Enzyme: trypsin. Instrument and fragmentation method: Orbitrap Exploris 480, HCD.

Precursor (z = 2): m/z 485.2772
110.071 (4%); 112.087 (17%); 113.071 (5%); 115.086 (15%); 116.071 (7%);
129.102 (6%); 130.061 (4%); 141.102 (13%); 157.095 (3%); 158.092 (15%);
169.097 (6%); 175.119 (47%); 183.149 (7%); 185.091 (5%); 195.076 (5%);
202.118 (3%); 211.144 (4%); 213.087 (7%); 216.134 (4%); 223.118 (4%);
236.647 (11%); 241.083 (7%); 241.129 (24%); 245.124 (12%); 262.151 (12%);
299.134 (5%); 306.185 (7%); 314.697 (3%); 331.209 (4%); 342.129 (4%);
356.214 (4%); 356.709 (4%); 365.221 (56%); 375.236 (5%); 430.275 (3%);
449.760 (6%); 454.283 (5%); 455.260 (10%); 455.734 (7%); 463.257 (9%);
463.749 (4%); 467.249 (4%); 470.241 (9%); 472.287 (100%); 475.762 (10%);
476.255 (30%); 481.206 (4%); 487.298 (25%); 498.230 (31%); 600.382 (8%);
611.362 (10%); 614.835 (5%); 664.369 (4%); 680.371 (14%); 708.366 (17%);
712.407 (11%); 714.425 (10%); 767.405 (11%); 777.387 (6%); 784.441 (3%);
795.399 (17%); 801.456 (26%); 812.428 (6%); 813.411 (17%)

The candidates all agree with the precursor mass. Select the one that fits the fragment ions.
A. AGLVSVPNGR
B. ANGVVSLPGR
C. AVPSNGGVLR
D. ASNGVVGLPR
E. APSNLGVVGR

Option: E; peptide: APSNLGVVGR.

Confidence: 0.99
Marked peaks: 112.087 = imm(R-NH3), 141.102 = a2, 158.092 = y1-NH3, 169.097 = b2, 175.119 = y1, 299.134 = int(PSN), 331.209 = y3, 430.275 = y4, 449.760 = y9++, 487.298 = y5, 600.382 = y6, 714.425 = y7, 801.456 = y8